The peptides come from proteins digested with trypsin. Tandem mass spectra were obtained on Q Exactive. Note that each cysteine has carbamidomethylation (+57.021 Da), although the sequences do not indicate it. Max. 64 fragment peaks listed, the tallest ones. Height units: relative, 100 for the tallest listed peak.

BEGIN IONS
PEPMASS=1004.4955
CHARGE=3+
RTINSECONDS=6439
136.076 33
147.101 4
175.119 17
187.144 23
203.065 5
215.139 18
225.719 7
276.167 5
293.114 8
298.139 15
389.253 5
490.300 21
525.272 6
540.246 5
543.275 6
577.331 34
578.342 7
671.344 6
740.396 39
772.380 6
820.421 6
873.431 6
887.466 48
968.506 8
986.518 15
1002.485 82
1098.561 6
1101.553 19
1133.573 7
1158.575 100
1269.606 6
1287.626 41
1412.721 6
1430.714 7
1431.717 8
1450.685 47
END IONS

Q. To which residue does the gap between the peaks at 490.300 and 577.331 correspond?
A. The interval measures 87.031 and matches serine (S), residue mass 87.032.

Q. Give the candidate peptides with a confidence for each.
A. TLSSTAQTTIEIDSLYEGVDFYSTITR
Estimated confidence: confident, 99%
Alternatives: n/a

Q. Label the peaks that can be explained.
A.
175.119 → y1
276.167 → y2
389.253 → y3
490.300 → y4
577.331 → y5
740.396 → y6
887.466 → y7
1002.485 → y8
1101.553 → y9
1158.575 → y10
1287.626 → y11
1450.685 → y12
215.139 → b2
1133.573 → b11
1269.606 → y11-H2O
543.275 → b6-H2O
671.344 → b7-H2O
772.380 → b8-H2O
873.431 → b9-H2O
986.518 → b10-H2O
1430.714 → b14-H2O
187.144 → a2
203.065 → int(DS)
293.114 → int(YE)
136.076 → imm. Y
1431.717 → b14-H2O isotope

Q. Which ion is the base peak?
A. Peak at m/z 1158.575, assigned y10: the last 10 residues (GVDFYSTITR), charge 1+.

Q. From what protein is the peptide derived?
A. Heat shock cognate 70 kDa protein 1 (HSC-I, P24629), residues 279 to 305; the same sequence is also encoded elsewhere (other genes: 2).